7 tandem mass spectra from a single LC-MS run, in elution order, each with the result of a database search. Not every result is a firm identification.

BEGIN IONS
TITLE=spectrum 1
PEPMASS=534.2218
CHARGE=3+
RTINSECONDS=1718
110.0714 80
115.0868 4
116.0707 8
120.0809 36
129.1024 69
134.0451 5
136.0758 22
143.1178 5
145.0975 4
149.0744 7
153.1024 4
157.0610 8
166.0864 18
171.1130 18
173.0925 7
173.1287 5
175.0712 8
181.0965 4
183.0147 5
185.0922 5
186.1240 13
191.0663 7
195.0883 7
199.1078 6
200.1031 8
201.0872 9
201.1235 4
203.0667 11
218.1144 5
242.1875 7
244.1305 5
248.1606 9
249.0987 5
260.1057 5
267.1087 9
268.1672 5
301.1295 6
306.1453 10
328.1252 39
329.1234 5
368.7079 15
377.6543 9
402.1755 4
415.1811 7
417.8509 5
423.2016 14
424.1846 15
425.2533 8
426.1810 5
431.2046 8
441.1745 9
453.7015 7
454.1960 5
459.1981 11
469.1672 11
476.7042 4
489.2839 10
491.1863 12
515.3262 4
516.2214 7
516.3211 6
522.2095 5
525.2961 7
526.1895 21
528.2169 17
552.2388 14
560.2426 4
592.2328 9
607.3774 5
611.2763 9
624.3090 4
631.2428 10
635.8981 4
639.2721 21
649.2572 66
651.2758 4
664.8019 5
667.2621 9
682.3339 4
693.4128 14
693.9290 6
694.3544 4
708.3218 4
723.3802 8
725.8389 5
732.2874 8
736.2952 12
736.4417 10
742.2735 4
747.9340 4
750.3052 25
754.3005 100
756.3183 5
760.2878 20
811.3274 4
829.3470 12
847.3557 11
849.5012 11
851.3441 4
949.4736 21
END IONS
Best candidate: SDEHGIDPTGTYHGD
ID confidence: almost certain, 99%
Lower-ranked matches: none close
PTMs: none
Formula: C66H93N19O28
Precursor error: -0.1 ppm
Neutral mass: 1599.644 Da
Residues whose order the peaks leave open: S1-D2, E3-H4
Peak labels:
* 134.05 = y1
* 191.07 = y2
* 328.13 = y3
* 491.19 = y4
* 592.23 = y5
* 649.26 = y6
* 750.31 = y7
* 847.36 = y8
* 424.18 = y8(2+)
* 203.07 = b2
* 469.17 = b4
* 526.19 = b5
* 639.27 = b6
* 754.30 = b7
* 377.65 = b7(2+)
* 851.34 = b8
* 426.18 = b8(2+)
* 476.70 = b9(2+)
* 631.24 = y6-H2O
* 732.29 = y7-H2O
* 829.35 = y8-H2O
* 415.18 = y8-H2O(2+)
* 736.30 = b7-H2O
* 175.07 = a2
* 441.17 = a4
* 611.28 = a6
* 528.22 = precursor-H2O(3+)
* 143.12 = GI-CO internal
* 171.11 = GI internal
* 181.10 = PT-H2O internal
* 195.09 = HG internal
* 199.11 = PT internal
* 249.10 = EH-H2O internal
* 267.11 = EH internal
* 301.13 = YH internal
* 402.18 = TYH internal
* 423.20 = HGID internal
* 459.20 = GTYH internal
* 110.07 = immonium H
* 136.08 = immonium Y

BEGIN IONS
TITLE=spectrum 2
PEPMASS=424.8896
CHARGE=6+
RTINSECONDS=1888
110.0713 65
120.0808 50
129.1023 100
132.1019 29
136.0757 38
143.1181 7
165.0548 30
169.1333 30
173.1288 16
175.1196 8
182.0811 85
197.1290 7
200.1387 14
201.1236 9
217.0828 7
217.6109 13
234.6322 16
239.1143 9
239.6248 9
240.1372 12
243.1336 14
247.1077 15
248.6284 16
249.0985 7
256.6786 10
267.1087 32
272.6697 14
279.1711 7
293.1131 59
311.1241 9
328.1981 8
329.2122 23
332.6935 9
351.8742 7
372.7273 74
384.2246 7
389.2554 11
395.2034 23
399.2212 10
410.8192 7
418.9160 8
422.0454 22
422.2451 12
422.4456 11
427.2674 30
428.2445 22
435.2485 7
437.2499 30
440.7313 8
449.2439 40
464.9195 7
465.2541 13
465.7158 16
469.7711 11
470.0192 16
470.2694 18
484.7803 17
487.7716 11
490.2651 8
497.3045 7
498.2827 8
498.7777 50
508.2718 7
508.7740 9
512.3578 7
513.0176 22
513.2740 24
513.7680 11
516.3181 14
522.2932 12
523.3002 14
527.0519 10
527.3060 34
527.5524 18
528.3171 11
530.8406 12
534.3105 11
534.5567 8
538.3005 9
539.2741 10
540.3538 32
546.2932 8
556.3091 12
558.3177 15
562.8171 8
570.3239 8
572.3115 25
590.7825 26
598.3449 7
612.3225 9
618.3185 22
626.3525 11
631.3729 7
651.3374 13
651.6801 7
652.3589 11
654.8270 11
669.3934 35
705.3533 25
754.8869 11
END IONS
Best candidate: HEKTPVSEKVTKCCTESLVNRR
ID confidence: almost certain, 99%
Lower-ranked matches: none close
PTMs: none
Formula: C105H182N34O35S2
Precursor error: -0.3 ppm
Protein match: Albumin (ALB, P02769)
Taxon: Bos taurus
Neutral mass: 2543.294 Da
Residues whose order the peaks leave open: H1-E2, S7-E8, V19-R21
Peak labels:
* 175.12 = y1
* 272.67 = y4(2+)
* 329.21 = y5(2+)
* 372.73 = y6(2+)
* 437.25 = y7(2+)
* 487.77 = y8(2+)
* 539.27 = y9(2+)
* 590.78 = y10(2+)
* 654.83 = y11(2+)
* 705.35 = y12(2+)
* 754.89 = y13(2+)
* 546.29 = y14(3+)
* 618.32 = y16(3+)
* 651.34 = y17(3+)
* 267.11 = b2
* 395.20 = b3
* 248.63 = b4(2+)
* 527.31 = y4-NH3
* 249.10 = b2-H2O
* 239.62 = b4-H2O(2+)
* 239.11 = a2
* 110.07 = immonium H

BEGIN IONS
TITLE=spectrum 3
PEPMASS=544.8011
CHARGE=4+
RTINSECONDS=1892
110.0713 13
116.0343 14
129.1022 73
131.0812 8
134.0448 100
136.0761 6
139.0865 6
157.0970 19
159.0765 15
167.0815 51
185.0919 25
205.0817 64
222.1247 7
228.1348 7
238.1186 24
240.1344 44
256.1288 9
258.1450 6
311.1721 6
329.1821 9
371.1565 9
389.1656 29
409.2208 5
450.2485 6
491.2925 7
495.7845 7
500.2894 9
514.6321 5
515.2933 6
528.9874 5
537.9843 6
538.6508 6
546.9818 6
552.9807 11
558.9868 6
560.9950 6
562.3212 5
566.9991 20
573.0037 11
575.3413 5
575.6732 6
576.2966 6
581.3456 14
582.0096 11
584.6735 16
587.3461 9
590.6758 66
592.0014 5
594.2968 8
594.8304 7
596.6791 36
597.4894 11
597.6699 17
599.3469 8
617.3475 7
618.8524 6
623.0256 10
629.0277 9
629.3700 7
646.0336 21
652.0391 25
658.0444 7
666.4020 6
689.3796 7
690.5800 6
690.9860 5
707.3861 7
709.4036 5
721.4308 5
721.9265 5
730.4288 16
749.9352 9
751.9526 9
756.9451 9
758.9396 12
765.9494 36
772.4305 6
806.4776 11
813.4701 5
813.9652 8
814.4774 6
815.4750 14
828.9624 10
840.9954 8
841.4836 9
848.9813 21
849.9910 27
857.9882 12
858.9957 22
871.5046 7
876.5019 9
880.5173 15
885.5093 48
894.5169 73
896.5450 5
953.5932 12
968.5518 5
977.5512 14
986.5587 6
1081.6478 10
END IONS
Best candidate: EKAGAHLQGGAKRVIISAPSAD
ID confidence: almost certain, 99%
Lower-ranked matches: none close
PTMs: none
Formula: C93H158N30O30
Precursor error: -0.3 ppm
Protein match: Glyceraldehyde-3-phosphate dehydrogenase (GAPDH, P04406)
Taxon: Homo sapiens
Neutral mass: 2175.175 Da
Residues whose order the peaks leave open: E1-K2, A5-H6, Q8-I15
Peak labels:
* 134.04 = y1
* 205.08 = y2
* 389.17 = y4
* 597.67 = y18(3+)
* 258.15 = b2
* 329.18 = b3
* 594.30 = b6
* 707.39 = b7
* 758.94 = b15(2+)
* 815.48 = b16(2+)
* 859.00 = b17(2+)
* 573.00 = b17(3+)
* 894.52 = b18(2+)
* 596.68 = b18(3+)
* 629.03 = b19(3+)
* 986.56 = b20(2+)
* 658.04 = b20(3+)
* 116.03 = y1-H2O
* 371.16 = y4-H2O
* 240.13 = b2-H2O
* 311.17 = b3-H2O
* 185.09 = b4-NH3(2+)
* 576.30 = b6-H2O
* 689.38 = b7-H2O
* 409.22 = b8-H2O(2+)
* 749.94 = b15-H2O(2+)
* 806.48 = b16-H2O(2+)
* 849.99 = b17-H2O(2+)
* 885.51 = b18-H2O(2+)
* 977.55 = b20-H2O(2+)
* 131.08 = SA-CO internal
* 159.08 = SA internal
* 238.12 = SAP-H2O internal
* 256.13 = SAP internal
* 450.25 = AHLQ internal
* 110.07 = immonium H

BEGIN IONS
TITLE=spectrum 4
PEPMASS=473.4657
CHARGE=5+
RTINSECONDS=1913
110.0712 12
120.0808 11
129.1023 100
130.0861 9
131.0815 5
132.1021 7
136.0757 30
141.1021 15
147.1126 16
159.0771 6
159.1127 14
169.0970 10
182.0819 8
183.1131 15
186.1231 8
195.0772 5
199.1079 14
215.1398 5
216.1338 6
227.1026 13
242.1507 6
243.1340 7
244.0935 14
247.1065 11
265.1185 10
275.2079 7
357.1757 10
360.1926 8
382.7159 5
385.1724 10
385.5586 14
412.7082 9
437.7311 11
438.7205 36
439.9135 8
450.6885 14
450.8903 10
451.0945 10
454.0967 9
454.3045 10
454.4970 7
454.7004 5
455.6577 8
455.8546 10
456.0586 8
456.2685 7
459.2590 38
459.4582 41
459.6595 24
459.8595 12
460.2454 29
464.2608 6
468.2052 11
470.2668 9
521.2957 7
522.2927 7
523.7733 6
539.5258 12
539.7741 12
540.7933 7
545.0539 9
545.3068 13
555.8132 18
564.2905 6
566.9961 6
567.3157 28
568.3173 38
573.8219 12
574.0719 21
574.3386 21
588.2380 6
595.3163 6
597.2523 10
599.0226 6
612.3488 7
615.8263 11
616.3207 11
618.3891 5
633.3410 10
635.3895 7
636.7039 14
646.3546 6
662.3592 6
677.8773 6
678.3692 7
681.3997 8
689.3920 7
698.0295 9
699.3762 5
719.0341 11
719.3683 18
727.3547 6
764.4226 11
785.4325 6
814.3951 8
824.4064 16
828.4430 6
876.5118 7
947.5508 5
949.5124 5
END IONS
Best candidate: APESAPLKSKMIYASSKDAIKK
ID confidence: highly likely, 90%
Lower-ranked matches: none close
PTMs: none
Formula: C105H179N27O32S
Precursor error: -0.4 ppm
Neutral mass: 2362.292 Da
Residues whose order the peaks leave open: P6-K8, S9-K10, S15-I20
Peak labels:
* 147.11 = y1
* 275.21 = y2
* 876.51 = y8
* 947.55 = y9
* 555.81 = y10(2+)
* 612.35 = y11(2+)
* 677.88 = y12(2+)
* 785.43 = y14(2+)
* 636.70 = y17(3+)
* 689.39 = y19(3+)
* 459.26 = y21(5+)
* 169.10 = b2
* 385.17 = b4
* 129.10 = y1-H2O
* 130.09 = y1-NH3
* 141.10 = a2
* 357.18 = a4
* 136.08 = immonium Y
* 459.46 = y21(5+) M+1
* 459.66 = y21(5+) M+2
* 459.86 = y21(5+) M+3

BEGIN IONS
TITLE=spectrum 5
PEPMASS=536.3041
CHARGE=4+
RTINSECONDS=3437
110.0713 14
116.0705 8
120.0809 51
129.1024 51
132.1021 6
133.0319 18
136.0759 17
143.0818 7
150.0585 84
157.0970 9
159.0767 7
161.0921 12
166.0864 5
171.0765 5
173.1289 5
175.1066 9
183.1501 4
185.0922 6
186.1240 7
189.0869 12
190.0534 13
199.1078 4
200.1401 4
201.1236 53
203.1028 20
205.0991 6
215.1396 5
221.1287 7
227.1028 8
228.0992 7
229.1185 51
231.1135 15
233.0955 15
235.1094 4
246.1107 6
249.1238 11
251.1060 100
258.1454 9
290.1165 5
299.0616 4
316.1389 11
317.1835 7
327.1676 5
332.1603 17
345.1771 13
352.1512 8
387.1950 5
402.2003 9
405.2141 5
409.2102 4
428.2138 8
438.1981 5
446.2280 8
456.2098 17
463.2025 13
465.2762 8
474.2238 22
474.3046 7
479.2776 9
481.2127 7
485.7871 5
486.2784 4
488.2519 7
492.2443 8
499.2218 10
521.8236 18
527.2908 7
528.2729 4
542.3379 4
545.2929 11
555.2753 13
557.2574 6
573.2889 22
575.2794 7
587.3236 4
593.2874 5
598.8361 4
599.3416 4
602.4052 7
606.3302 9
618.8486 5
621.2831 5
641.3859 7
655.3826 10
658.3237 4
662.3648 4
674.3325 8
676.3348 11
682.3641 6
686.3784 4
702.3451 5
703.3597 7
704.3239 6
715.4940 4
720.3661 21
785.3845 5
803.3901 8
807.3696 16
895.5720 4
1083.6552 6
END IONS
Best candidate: STGAAKAVGKVIPELNGKLTGM
ID confidence: about even, 45%
Lower-ranked matches: STGAAKAVGKVLPELNGKLTGM, about even, 45%
Neutral mass: 2141.187 Da
Peak labels (first sequence):
* 150.06 = y1
* 606.33 = y6
* 720.37 = y7
* 486.28 = y14(3+)
* 189.09 = b2
* 246.11 = b3
* 587.32 = b7
* 686.38 = b8
* 485.79 = b11(2+)
* 1083.66 = b12
* 542.34 = b12(2+)
* 655.38 = b14(2+)
* 290.12 = y3-H2O
* 171.08 = b2-H2O
* 228.10 = b3-H2O
* 161.09 = a2

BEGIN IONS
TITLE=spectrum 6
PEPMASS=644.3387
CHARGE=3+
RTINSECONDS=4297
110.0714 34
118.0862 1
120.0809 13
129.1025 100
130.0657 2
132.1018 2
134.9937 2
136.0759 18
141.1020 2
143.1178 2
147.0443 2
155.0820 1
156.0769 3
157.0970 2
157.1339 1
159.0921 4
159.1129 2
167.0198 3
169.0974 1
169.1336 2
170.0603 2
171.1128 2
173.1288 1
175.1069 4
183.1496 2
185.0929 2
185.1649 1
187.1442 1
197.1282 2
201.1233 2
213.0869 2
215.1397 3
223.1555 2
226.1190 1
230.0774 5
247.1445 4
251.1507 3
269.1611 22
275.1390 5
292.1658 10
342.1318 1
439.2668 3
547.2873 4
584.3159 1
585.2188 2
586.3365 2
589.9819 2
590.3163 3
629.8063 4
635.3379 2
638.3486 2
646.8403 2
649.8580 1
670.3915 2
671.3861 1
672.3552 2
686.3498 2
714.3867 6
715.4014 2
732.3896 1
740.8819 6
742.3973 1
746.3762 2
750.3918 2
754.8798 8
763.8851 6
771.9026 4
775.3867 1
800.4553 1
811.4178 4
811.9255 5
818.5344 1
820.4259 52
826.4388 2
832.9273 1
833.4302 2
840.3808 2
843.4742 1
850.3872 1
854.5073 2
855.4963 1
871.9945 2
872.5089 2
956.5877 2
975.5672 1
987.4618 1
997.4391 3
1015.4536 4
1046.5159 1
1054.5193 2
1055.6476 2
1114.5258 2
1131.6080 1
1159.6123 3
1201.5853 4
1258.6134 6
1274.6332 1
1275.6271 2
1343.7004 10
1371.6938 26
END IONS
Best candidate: YKPDENEVRTLFGLHL
ID confidence: almost certain, 99%
Lower-ranked matches: none close
PTMs: none
Formula: C88H135N23O26
Precursor error: -0.3 ppm
Protein match: Bifunctional purine biosynthesis protein ATIC (ATIC, P31939)
Taxon: Homo sapiens
Neutral mass: 1929.994 Da
Residues whose order the peaks leave open: E5-L11
Peak labels:
* 132.10 = y1
* 269.16 = y2
* 439.27 = y4
* 586.34 = y5
* 714.39 = y12(2+)
* 771.90 = y13(2+)
* 820.43 = y14(2+)
* 547.29 = y14(3+)
* 589.98 = y15(3+)
* 292.17 = b2
* 775.39 = b13(2+)
* 251.15 = y2-H2O
* 811.42 = y14-H2O(2+)
* 275.14 = b2-NH3
* 1114.53 = b9-NH3
* 342.13 = PDE internal
* 585.22 = PDENE internal
* 110.07 = immonium H
* 120.08 = immonium F
* 136.08 = immonium Y
* 590.32 = y15(3+) M+1
* 811.93 = y14-H2O(2+) M+1

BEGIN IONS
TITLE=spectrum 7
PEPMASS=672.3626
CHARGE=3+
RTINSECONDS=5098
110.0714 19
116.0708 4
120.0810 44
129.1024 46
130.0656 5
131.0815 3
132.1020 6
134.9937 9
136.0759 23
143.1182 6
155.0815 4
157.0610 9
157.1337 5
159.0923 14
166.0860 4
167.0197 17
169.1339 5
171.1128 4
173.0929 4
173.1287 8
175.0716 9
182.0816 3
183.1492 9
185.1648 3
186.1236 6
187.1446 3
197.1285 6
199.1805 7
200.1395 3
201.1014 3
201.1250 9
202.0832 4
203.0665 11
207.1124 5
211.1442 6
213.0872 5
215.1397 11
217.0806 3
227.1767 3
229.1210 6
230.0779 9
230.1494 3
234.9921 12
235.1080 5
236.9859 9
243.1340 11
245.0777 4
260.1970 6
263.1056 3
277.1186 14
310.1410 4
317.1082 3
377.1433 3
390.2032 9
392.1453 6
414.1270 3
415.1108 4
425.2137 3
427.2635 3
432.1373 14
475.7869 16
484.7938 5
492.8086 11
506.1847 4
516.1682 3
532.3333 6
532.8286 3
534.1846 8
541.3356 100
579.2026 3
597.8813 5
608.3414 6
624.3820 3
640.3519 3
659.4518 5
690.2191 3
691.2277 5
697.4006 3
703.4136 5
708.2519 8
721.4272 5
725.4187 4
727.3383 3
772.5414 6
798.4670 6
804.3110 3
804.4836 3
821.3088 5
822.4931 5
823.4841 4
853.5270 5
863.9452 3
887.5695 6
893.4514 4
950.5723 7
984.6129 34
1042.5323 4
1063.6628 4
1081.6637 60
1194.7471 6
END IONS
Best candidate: SDNDFEILPPDIGKLTKL
ID confidence: almost certain, 99%
Lower-ranked matches: none close
PTMs: none
Formula: C91H147N21O30
Precursor error: +1.8 ppm
Protein match: Ras suppressor protein 1 (RSU1, Q15404)
Taxon: Homo sapiens
Neutral mass: 2014.066 Da
Residues whose order the peaks leave open: S1-D2, D11-I12, G13-T16
Peak labels:
* 132.10 = y1
* 260.20 = y2
* 659.45 = y6
* 887.57 = y8
* 984.61 = y9
* 492.81 = y9(2+)
* 1081.66 = y10
* 541.34 = y10(2+)
* 1194.75 = y11
* 597.88 = y11(2+)
* 203.07 = b2
* 317.11 = b3
* 432.14 = b4
* 579.20 = b5
* 708.25 = b6
* 1063.66 = y10-H2O
* 532.33 = y10-H2O(2+)
* 532.83 = y10-NH3(2+)
* 414.13 = b4-H2O
* 415.11 = b4-NH3
* 691.23 = b6-NH3
* 804.31 = b7-NH3
* 175.07 = a2
* 143.12 = IG-CO internal
* 171.11 = IG internal
* 183.15 = LP-CO internal
* 186.12 = GK internal
* 187.14 = LT-CO internal
* 197.13 = LT-H2O internal
* 199.18 = IL-CO internal
* 201.13 = DI-CO internal
* 202.08 = DN-CO internal
* 211.14 = LP internal
* 213.09 = PD internal
* 215.14 = LT internal
* 227.18 = IL internal
* 229.12 = DI internal
* 230.08 = DN internal
* 230.15 = TK internal
* 235.11 = DF-CO internal
* 243.13 = EI internal
* 263.11 = DF internal
* 277.12 = FE internal
* 310.14 = PPD internal
* 377.14 = NDF internal
* 390.20 = FEI internal
* 392.15 = DFE internal
* 608.34 = PPDIGK internal
* 120.08 = immonium F

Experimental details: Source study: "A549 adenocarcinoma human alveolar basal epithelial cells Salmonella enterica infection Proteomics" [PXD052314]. The study covers Escherichia coli and Homo sapiens. Recorded for this sample: strain: A549; material: cells. There was no protease digestion in this experiment. How were the spectra acquired? On Orbitrap Exploris 480, using HCD.